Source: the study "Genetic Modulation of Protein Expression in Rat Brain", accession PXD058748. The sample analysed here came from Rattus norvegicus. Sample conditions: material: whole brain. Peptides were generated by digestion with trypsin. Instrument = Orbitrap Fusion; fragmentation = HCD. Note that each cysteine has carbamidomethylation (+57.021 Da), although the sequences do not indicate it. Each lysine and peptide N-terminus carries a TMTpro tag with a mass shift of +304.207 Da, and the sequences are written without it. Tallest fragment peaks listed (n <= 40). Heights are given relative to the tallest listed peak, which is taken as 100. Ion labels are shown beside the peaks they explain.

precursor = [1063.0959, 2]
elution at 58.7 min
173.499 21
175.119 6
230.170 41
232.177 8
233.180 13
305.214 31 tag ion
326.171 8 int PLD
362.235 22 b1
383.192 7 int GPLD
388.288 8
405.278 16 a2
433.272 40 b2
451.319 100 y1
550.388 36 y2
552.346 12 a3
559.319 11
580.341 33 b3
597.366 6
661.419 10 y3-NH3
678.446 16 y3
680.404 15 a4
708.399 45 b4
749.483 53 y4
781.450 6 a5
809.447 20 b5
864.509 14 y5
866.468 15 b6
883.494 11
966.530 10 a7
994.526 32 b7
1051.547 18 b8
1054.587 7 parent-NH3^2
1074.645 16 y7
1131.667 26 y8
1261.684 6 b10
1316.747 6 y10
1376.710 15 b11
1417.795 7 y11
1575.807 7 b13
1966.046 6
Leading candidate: GAFQTGQGPLDAQVK (99%)
Formula: C82[13C]14H155N21[15N]4O28 | Calculated mass: 2124.1824 Da | Backbone bonds with an ion: 13 of 14 | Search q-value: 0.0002 | From protein: Dual E2 ubiquitin-conjugating enzyme/E3 ubiquitin-protein ligase BIRC6 (Birc6, A0A0G2JZ53) | Residues: 2914-2928 | Taxon: Rattus norvegicus | Neutral mass: 2124.177 Da